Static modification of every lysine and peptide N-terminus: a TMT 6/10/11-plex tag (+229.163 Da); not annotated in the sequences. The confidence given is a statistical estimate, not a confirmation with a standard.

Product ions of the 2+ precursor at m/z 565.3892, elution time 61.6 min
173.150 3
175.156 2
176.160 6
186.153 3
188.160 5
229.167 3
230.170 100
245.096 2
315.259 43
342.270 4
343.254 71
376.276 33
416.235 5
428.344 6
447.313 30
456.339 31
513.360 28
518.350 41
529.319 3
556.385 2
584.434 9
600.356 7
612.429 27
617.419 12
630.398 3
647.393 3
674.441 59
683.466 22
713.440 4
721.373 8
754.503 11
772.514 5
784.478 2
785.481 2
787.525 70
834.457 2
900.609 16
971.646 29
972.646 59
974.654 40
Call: IIGVAAK 99%
Modified residues: only the fixed ones; Theoretical neutral mass: 1128.7636 Da; Mass error: +0.2 ppm; Matched intensity: 73%; Backbone bonds with an ion: 6 of 6; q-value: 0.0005; Order not fixed by the main ion series: none
Interpreted peaks: tag ion = 230.170, a1 = 315.259, b1 = 343.254, y1 = 376.276, a2 = 428.344, y2 = 447.313, b2 = 456.339, b3 = 513.360, y3 = 518.350, prec-H2O^2 = 556.385, a4 = 584.434, b4 = 612.429, y4 = 617.419, y5 = 674.441, b5 = 683.466, b6 = 754.503, y6 = 787.525

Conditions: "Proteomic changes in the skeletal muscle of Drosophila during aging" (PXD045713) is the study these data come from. Derived from Drosophila melanogaster. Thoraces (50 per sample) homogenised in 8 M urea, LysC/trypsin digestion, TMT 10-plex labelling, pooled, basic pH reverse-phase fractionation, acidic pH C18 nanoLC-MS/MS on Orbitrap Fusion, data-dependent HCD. Sample conditions: run type: fraction series; strain: w1118; material: thorax (skeletal muscle), male; mixed conditions: age 1 week and 8 weeks; fraction: 14. The protease used was trypsin. The fragmentation method was HCD, and the measurements were made on Orbitrap Fusion.